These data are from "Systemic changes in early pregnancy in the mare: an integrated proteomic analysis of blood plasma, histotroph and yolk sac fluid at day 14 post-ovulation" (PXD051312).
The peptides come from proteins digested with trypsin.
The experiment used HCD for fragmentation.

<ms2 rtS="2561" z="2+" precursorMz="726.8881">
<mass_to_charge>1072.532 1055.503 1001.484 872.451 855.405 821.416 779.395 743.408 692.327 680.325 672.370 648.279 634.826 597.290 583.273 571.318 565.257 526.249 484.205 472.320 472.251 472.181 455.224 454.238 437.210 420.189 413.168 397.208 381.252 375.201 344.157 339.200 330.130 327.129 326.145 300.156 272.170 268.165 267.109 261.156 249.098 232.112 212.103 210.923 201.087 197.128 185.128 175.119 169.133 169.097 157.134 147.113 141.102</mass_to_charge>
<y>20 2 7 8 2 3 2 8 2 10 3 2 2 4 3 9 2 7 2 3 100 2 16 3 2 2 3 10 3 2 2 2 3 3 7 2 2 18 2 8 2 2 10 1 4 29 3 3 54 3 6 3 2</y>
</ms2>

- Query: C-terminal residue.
  Lysine (K).

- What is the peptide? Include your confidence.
  1. IAPVAEEATVPNNK [secure, 99%]

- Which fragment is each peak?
  y1: 147.113
y2: 261.156
y3: 375.201
y4: 472.251
y5: 571.318
y6: 672.370
y7: 743.408
y8: 872.451
y9: 1001.484
y10: 1072.532
y12++: 634.826
b2: 185.128
b4: 381.252
y4-H2O: 454.238
y4-NH3: 455.224
y8-NH3: 855.405
y10-NH3: 1055.503
a2: 157.134
AP-CO internal: 141.102
AP internal: 169.097
PV-CO internal: 169.133
PV internal: 197.128
AE internal: 201.087
PN internal: 212.103
APV internal: 268.165
VAE internal: 300.156
PNN internal: 326.145
AEE internal: 330.130
APVA internal: 339.200
PVAE internal: 397.208
PVAEE internal: 526.249
PVAEEA internal: 597.290